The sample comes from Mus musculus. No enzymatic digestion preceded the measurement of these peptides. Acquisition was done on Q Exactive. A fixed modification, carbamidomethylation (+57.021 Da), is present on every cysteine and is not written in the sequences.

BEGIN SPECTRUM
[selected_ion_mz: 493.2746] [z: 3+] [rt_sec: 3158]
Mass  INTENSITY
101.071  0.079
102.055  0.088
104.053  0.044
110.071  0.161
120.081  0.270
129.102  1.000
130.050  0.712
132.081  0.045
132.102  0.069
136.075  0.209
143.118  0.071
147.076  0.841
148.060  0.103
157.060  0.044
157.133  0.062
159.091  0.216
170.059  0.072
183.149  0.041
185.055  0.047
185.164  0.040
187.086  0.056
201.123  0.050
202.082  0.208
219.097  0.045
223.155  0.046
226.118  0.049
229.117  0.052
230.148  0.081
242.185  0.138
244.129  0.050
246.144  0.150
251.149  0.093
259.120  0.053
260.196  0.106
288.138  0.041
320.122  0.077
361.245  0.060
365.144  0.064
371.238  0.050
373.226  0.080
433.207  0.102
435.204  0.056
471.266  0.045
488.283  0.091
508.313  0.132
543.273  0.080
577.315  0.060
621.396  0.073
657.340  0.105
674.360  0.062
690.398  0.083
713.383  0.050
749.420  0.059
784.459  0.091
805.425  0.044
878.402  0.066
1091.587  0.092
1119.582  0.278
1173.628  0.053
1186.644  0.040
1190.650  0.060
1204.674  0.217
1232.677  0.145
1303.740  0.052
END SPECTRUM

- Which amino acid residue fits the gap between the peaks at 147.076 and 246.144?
  A difference of 99.068 is observed; it matches valine (V), residue mass 99.068.

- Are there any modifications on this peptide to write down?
  None to report.

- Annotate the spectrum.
  147.076  y1 +Q
246.144  y2 +V
242.185  b2 +LK
373.226  b3 +M
577.315  b5 +FG
690.398  b6 +I
805.425  b7 +D
1119.582  b10 +KDA
1232.677  b11 +I
130.050  y1-NH3
229.117  y2-NH3
1091.587  a10
1204.674  a11
433.207  int FGID
101.071  imm. Q
104.053  imm. M
120.081  imm. F

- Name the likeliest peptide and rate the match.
  1. LKMFGIDKDAIVQ [0.98]

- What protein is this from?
  Transketolase (Tkt, P40142), residues 602 to 614.

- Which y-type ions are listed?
  y1 and y2.

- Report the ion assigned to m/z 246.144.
  Identity of m/z 246.144: y2 - the last 2 residues (VQ), charge 1+.

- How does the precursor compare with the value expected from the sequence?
  From the calculated m/z, 493.2743, an error of +0.6 ppm follows.